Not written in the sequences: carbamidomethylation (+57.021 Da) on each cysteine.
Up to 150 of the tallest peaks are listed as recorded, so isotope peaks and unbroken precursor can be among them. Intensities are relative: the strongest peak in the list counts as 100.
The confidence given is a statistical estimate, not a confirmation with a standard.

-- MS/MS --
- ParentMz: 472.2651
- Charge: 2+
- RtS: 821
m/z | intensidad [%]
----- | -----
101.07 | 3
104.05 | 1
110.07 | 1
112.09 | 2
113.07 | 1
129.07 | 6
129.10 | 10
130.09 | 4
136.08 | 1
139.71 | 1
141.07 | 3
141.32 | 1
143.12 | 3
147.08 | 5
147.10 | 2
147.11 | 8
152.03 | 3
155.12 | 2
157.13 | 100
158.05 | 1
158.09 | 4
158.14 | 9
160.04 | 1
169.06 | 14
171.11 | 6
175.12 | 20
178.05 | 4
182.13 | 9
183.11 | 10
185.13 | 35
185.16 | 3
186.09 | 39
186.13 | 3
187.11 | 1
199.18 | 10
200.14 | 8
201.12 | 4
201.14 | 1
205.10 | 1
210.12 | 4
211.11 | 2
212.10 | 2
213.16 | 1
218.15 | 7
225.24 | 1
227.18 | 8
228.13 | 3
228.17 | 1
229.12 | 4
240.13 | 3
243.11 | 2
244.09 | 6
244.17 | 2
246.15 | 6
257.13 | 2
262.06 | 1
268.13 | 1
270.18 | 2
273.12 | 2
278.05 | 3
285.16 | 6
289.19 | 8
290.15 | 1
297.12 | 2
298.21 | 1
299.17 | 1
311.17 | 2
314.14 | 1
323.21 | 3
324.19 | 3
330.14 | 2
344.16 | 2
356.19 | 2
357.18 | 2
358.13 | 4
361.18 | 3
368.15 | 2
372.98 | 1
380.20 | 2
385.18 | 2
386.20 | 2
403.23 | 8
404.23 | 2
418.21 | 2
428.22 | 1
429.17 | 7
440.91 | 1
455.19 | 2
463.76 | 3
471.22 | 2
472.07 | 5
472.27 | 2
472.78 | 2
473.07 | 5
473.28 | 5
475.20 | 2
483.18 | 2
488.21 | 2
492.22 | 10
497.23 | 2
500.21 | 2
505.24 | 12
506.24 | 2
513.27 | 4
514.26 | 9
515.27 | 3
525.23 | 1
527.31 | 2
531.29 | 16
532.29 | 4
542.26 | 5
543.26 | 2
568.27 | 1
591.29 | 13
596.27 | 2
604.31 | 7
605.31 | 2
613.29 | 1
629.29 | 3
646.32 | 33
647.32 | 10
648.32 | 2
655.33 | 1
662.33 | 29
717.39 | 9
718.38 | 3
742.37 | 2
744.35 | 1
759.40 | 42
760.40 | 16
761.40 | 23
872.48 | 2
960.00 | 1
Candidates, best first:
1. ALLDQNAAK	99%
Mods: none | Chemical formula: C40H70N12O14 | Calculated mass: 942.5134 Da | Matched intensity: 57% | Bonds covered: 8 of 8 | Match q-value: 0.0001 | Source protein: Cilia-and flagella-associated protein 96 (CHLRE_03g146127v5, A8J2Y0) | Residues: 88-96 | Species: Chlamydomonas reinhardtii | Stretches of unproven order: none
Fragment annotation:
m/z 101.07: immonium Q
m/z 129.10: y1-H2O
m/z 130.09: y1-NH3
m/z 147.11: y1
m/z 157.13: a2
m/z 158.09: int(NA-CO)
m/z 158.14: a2 13C
m/z 185.13: b2
m/z 186.09: int(NA)
m/z 186.13: b2 13C
m/z 199.18: int(LL-CO)
m/z 200.14: y2-H2O
m/z 201.12: y2-NH3
m/z 201.14: y2-H2O 13C
m/z 218.15: y2
m/z 227.18: int(LL)
m/z 229.12: int(LD)
m/z 243.11: int(QN)
m/z 244.09: int(DQ)
m/z 257.13: int(NAA)
m/z 289.19: y3
m/z 298.21: b3
m/z 314.14: int(QNA)
m/z 357.18: int(LDQ)
m/z 358.13: int(DQN)
m/z 380.20: y7++
m/z 385.18: int(QNAA)
m/z 386.20: y4-NH3
m/z 403.23: y4
m/z 404.23: y4 13C
m/z 429.17: int(DQNA)
m/z 471.22: int(LDQN)
m/z 514.26: y5-NH3
m/z 515.27: y5-NH3 13C
m/z 531.29: y5
m/z 532.29: y5 13C
m/z 629.29: y6-NH3
m/z 646.32: y6
m/z 647.32: y6 13C
m/z 648.32: y6 13C2
m/z 655.33: b6
m/z 742.37: y7-NH3
m/z 759.40: y7
m/z 760.40: y7 13C
m/z 872.48: y8

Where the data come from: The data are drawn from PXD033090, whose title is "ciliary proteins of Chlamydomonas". Species: Chlamydomonas reinhardtii. The study asks how different transition zone proteins control the protein composition of cilia in Chlamydomonas reinhardtii. Cilia were isolated from wild type and three transition zone mutants (tctn1, cep290, nphp4) and profiled by label-free proteomics. The protease here was trypsin. Fragmentation was carried out by HCD, with Q Exactive HF as the instrument.